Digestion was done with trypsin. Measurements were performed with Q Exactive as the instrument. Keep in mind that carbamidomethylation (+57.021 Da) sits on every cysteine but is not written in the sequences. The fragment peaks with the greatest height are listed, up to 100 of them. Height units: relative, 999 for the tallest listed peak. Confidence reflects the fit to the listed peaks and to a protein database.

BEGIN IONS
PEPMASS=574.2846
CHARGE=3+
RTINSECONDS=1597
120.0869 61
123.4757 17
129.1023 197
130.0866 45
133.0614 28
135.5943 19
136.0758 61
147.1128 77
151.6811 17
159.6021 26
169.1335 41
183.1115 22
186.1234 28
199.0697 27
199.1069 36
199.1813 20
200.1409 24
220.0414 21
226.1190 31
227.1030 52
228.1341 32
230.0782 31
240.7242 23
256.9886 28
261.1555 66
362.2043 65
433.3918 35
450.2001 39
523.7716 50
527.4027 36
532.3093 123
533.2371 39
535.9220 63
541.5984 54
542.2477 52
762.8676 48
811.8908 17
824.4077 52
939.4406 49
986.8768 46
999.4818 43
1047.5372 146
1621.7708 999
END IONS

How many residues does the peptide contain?
A total of 15 residues.

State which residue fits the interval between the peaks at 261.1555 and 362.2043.
gap=101.0488; residue=threonine (T); residue mass=101.0477

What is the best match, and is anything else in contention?
VPEEAKQDEYGITNK (near certain, 99%)

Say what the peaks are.
129.1023 [y_1-H2O]; 130.0866 [y_1-NH3]; 136.0758 [Imm-Y]; 147.1128 [y_1]; 169.1335 [a_2]; 199.1069 [int PE-CO]; 200.1409 [int AK]; 227.1030 [int PE]; 261.1555 [y_2]; 362.2043 [y_3]; 532.3093 [y_5]; 762.8676 [y_13++]; 824.4077 [y_7]; 939.4406 [y_8]; 1621.7708 [y_14]